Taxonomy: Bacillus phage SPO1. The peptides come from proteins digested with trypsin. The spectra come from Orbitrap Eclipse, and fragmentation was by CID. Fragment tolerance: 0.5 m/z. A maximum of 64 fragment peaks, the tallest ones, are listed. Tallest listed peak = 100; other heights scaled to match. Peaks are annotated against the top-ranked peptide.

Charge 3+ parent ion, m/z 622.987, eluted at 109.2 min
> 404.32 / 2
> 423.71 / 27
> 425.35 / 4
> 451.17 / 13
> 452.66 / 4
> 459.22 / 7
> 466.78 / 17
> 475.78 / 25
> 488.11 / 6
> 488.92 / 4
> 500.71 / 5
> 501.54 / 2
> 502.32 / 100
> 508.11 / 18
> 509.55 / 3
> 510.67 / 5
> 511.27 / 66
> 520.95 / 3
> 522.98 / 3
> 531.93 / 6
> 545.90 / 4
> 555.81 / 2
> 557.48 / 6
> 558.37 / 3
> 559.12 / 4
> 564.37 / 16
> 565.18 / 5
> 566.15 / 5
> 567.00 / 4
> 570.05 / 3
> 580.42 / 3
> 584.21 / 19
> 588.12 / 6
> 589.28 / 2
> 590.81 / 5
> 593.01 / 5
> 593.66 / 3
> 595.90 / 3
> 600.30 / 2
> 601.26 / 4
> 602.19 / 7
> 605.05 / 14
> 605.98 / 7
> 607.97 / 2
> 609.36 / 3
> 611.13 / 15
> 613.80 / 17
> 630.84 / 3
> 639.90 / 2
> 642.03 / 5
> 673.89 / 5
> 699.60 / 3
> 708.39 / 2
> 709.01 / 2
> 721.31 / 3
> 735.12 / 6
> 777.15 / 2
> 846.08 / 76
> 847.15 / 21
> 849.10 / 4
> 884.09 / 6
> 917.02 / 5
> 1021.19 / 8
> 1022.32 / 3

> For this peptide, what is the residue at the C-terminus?
R, that is, arginine.

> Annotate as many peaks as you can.
423.71 -> y7(2+) | 475.78 -> b6(2+) | 502.32 -> b7-H2O(2+) | 511.27 -> b7(2+) | 588.12 -> b3 | 589.28 -> b3 iso1 | 735.12 -> b4 | 846.08 -> y7 | 847.15 -> y7 iso1 | 1021.19 -> b7 | 1022.32 -> b7 iso1

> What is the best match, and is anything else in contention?
(tmtpro)-VALFNTAPDNSEER [almost certain, 98%]

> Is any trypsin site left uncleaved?
Zero missed sites.